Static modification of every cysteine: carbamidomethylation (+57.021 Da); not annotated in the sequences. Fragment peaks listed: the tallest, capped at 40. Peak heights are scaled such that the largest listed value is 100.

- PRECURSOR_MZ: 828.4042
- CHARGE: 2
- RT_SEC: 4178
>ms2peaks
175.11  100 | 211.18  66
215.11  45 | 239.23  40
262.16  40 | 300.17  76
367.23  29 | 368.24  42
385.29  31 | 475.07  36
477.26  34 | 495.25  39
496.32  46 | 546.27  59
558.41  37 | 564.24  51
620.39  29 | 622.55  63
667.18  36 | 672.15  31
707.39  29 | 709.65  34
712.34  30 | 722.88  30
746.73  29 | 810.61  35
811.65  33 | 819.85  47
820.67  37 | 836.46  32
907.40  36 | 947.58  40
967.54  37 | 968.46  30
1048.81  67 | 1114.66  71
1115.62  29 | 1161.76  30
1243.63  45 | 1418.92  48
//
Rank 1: ELGLEFMDVEAM[Oxidation]KK
Est. probability: 0.50
Alternatives: ELGLEFM[Oxidation]DVEAMKK (0.45)
Protein: Ribosomal protein (RPL10A, A0A125YJN7)
Protein positions: 78-91
Species: Toxoplasma gondii
Precursor neutral mass: 1654.794 Da
Interpreted peaks for the first candidate:
215.11 → a2
300.17 → b3
622.55 → y5 or y10^2+
707.39 → y12^2+
746.73 → b13-H2O^2+
819.85 → parent-H2O^2+
836.46 → y7
967.54 → y8
1114.66 → y9
1115.62 → y9 M+1
1243.63 → y10

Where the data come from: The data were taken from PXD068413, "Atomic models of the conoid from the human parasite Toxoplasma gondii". The biological material was derived from Toxoplasma gondii. Proteins were subjected to digestion with trypsin. Spectra were acquired on Orbitrap Eclipse. Fragments were measured at unit resolution, so match them within 0.5 m/z.